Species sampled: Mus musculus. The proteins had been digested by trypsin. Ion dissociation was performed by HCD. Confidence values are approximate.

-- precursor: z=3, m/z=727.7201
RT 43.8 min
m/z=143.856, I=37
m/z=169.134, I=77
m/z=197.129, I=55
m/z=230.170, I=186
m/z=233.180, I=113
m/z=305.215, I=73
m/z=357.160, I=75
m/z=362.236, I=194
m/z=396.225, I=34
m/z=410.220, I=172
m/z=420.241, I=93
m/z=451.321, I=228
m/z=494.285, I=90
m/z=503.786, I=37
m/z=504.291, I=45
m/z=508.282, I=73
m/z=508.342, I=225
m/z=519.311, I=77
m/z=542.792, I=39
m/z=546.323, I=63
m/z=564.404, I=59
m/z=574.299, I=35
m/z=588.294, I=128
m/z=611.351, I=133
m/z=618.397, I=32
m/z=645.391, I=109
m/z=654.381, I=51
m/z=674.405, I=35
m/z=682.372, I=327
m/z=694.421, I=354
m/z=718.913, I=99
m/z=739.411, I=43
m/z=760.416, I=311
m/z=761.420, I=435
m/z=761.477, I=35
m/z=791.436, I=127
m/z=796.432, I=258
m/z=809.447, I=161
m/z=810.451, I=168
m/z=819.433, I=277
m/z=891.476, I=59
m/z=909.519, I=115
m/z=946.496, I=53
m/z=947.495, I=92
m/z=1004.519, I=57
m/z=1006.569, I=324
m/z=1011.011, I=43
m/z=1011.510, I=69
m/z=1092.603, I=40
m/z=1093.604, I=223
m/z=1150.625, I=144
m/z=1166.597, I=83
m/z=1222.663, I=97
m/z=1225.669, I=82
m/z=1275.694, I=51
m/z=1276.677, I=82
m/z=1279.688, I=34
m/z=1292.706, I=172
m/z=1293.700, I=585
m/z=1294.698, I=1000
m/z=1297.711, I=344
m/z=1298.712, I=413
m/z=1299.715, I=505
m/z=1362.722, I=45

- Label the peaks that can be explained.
  451.321 = y1 | 611.351 = y2 | 739.411 = y3 | 796.432 = y4 | 909.519 = y5 | 1006.569 = y6 | 503.786 = y6²⁺ | 1166.597 = y7 | 1362.722 = y9 | 420.241 = b1 | 519.311 = b2 | 682.372 = b3 | 819.433 = b4 | 410.220 = b4²⁺ | 508.282 = b6²⁺ | 588.294 = b7²⁺ | 654.381 = a3 | 791.436 = a4 | 357.160 = int. PVC[Carbamidomethyl] | 396.225 = int. PLGQ | 305.215 = whole tag | 504.291 = y6²⁺ M+1

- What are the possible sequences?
  1) [TMTpro]-DVYHPVC[Carbamidomethyl]PLGQC[Carbamidomethyl]K[TMTpro] (confidence 99%)
Probably mixed in: [TMTpro]-GPSVDWGK[TMTpro] [z=2] - 508.342 = y2 | 546.323 = b3 | 645.391 = b4 | 694.421 = y3 | 760.416 = b5 | 809.447 = y4 | 946.496 = b6 | 1092.603 = y7